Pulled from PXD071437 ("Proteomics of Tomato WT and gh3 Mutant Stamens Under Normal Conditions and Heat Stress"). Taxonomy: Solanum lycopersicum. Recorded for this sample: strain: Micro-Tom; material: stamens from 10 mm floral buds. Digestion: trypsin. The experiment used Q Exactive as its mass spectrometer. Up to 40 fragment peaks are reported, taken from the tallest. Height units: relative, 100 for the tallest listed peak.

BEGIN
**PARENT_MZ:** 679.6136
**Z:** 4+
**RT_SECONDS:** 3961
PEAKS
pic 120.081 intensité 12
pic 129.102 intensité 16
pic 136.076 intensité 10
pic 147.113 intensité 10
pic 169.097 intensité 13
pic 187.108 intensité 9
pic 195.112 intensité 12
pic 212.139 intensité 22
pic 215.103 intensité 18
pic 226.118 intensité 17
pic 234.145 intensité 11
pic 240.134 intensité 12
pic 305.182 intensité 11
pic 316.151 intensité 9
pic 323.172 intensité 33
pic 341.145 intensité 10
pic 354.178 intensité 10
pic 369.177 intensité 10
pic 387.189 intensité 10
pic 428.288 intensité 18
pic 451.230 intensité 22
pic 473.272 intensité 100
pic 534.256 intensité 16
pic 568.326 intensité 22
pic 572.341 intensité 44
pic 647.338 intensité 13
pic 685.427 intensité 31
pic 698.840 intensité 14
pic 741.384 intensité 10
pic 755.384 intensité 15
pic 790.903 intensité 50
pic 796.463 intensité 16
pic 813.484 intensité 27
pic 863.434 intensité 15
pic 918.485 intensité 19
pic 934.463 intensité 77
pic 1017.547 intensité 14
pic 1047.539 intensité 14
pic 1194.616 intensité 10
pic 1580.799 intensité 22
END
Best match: VDTAFIPKHEEELAPPQQIVPAASK [confident, 99%]
Mass error: -1.0 ppm
Share of listed intensity explained: 73%
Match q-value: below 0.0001
Protein: biotin carboxylase (A0A3Q7ES85)
Location: 1159-1183
Neutral mass: 2714.425 Da
Residues the ladder does not order: V1-D2, P7-E12, P15-Q17, P21-A22
Ion assignments: F immonium at 120.081, y1-H2O+ at 129.102, y1+ at 147.113, int AP at 169.097, a2+ at 187.108, int PP at 195.112, b2+ at 215.103, int PQ at 226.118, y2+ at 234.145, int PAA at 240.134, y3+ at 305.182, b3+ at 316.151, int PPQ at 323.172, int PQQ at 354.178, b4-H2O+ at 369.177, b4+ at 387.189, int PPQQ at 451.230, y5+ at 473.272, b5+ at 534.256, y11++ at 568.326, y6+ at 572.341, b6+ at 647.338, y7+ at 685.427, b12++ at 698.840, b13++ at 755.384, b14++ at 790.903, y8-NH3+ at 796.463, y8+ at 813.484, b14+ at 1580.799